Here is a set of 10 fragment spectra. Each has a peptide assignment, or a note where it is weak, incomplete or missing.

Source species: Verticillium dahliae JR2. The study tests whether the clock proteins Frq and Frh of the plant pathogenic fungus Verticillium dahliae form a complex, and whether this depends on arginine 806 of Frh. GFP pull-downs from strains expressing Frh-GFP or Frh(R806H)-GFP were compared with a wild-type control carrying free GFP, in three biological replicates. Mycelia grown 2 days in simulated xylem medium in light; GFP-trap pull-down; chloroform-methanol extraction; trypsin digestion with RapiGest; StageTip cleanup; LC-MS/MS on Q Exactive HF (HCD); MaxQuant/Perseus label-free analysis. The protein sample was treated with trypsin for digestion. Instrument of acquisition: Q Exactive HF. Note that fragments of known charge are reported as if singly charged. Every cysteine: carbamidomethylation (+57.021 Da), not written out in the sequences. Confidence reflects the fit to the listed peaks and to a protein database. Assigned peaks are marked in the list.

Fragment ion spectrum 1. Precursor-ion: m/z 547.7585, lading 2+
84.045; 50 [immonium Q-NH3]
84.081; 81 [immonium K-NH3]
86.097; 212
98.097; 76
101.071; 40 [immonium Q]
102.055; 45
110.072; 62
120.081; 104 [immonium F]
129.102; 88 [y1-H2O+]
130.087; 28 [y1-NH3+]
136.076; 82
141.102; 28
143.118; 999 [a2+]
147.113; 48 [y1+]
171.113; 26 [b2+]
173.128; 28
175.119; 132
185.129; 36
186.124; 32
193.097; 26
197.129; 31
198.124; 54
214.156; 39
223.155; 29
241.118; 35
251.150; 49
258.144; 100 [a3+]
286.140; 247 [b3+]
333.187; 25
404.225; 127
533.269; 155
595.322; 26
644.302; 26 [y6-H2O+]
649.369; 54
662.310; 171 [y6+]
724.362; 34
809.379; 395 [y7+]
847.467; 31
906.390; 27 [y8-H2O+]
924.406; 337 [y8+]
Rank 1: VADFDNSAQK (moderate)

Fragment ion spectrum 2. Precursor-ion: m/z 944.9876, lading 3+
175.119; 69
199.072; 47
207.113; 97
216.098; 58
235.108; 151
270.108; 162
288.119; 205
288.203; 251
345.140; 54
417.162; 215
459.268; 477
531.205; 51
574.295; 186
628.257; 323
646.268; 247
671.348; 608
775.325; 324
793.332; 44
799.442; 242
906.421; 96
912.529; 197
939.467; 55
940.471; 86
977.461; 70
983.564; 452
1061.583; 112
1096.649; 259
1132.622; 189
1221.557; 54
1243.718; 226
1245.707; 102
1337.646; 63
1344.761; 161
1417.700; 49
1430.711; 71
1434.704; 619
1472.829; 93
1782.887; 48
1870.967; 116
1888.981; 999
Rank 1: not identified

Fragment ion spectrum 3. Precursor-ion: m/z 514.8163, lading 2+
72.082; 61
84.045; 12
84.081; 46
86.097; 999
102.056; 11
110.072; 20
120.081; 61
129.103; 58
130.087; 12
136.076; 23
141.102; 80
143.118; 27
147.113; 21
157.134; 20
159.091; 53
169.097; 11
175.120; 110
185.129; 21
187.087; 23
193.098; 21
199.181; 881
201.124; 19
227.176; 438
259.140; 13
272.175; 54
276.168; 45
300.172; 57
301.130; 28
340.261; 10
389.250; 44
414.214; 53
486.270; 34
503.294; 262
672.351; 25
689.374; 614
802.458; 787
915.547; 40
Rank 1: unknown

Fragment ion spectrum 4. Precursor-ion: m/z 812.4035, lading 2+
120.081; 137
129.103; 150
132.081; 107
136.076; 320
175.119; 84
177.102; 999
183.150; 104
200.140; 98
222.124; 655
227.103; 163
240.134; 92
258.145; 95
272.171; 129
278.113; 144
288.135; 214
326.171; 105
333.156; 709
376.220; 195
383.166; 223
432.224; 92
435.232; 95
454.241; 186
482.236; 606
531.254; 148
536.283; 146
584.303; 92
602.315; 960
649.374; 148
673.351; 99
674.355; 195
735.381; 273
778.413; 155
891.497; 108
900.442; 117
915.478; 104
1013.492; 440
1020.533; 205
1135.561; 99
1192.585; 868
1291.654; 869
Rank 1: unidentified

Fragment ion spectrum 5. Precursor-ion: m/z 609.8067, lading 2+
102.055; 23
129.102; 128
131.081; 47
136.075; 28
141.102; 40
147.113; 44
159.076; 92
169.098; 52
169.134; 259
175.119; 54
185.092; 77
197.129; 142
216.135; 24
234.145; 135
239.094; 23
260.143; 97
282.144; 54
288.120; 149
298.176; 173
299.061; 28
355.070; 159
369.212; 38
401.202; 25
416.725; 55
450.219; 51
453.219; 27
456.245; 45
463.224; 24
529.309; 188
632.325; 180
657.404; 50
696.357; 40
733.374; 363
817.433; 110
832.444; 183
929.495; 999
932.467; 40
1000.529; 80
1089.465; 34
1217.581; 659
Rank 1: unassigned

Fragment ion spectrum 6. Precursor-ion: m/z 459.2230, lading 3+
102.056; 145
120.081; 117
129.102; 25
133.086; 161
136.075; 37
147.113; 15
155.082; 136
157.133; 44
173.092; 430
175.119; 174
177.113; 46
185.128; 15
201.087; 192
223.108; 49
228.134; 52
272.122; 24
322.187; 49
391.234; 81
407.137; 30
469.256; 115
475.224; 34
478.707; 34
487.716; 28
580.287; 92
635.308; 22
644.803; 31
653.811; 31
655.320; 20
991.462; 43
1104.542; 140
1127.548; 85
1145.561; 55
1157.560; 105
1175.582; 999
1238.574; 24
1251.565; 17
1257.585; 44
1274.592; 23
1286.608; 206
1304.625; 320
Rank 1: unidentified

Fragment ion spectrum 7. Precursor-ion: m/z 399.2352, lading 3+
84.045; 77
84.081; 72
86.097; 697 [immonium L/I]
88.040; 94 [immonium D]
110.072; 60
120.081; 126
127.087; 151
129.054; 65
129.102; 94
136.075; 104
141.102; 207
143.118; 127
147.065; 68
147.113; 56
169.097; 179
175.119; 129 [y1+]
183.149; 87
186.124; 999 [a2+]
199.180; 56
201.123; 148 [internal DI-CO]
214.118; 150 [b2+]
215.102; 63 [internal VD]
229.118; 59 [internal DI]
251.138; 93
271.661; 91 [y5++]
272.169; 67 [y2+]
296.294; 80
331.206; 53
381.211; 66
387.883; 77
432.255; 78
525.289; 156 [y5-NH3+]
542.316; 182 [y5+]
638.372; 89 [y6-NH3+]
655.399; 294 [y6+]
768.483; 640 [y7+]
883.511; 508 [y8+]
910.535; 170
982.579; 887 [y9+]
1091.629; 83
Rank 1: NVVDILGGRPR (very high)
PTMs: none
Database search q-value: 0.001
Protein: ATP-dependent 6-phosphofructokinase (BJF96_g7859, A0A2J8BVE9)

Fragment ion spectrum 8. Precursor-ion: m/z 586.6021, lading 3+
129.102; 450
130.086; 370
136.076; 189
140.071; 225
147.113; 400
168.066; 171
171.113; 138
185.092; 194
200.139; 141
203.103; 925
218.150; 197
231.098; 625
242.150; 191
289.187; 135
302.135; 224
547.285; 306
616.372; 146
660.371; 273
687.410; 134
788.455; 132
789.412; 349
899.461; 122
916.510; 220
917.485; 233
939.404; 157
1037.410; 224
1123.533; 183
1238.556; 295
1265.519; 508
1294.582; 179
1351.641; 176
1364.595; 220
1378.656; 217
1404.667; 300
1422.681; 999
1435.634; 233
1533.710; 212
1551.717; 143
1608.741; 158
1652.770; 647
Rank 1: no reliable match

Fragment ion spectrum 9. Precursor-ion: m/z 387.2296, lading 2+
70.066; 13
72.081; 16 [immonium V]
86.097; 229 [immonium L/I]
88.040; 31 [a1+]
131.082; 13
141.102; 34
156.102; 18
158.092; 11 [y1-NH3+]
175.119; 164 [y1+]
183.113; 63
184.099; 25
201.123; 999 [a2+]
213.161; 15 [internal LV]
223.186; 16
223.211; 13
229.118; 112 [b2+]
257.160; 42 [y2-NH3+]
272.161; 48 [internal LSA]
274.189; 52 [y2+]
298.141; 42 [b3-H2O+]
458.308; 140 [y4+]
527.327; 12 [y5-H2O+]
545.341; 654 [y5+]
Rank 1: DLSALVR (moderate)

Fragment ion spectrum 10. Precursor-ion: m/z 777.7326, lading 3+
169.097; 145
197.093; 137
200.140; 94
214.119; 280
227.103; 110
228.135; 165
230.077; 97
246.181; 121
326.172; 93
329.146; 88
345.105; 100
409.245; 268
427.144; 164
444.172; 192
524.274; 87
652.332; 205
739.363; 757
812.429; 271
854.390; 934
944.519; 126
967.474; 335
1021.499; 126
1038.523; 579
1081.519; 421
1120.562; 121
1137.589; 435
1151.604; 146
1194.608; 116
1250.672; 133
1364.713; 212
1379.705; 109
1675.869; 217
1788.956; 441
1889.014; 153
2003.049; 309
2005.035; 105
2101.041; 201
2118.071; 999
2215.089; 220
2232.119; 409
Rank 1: no confident match